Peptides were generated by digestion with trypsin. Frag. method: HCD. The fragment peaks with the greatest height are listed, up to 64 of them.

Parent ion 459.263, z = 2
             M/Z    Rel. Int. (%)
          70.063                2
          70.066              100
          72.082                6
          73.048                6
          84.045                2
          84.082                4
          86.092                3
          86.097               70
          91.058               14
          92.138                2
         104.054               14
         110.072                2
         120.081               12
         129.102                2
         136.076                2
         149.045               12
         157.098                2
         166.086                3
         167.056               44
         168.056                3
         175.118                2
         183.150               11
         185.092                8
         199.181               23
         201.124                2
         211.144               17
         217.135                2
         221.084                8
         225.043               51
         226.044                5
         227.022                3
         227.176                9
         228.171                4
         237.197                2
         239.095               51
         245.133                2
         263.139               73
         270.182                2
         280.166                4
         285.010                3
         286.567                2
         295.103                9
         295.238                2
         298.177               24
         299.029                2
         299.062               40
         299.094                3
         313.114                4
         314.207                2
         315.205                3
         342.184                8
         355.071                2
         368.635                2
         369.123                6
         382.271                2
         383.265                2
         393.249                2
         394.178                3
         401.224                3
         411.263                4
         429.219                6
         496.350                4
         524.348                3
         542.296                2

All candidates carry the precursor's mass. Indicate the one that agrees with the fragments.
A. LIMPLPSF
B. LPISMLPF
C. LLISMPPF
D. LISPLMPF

D (LISPLMPF).

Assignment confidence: 0.98
Annotated peaks:
| m/z | ion |
|---|---|
| 70.07 | imm(P) |
| 263.14 | y2 |
| 86.10 | imm(L/I) |
| 298.18 | int ISP |
| 199.18 | a2 |
| 211.14 | int PL |
| 104.05 | imm(M) |
| 120.08 | imm(F) |
| 183.15 | int PL-CO |
| 227.18 | b2 |
| 342.18 | int PLM |
| 185.09 | int SP |
| 429.22 | int SPLM |
| 411.26 | b4 |
| 280.17 | int ISP-H2O |
| 496.35 | a5 |
| 394.18 | y3 |
| 166.09 | y1 |
| 524.35 | b5 |
| 157.10 | int SP-CO |
| 217.14 | int LM-CO |
| 245.13 | int LM |
| 201.12 | int IS |
| 314.21 | b3 |
| 393.25 | b4-H2O |
| 383.27 | a4 |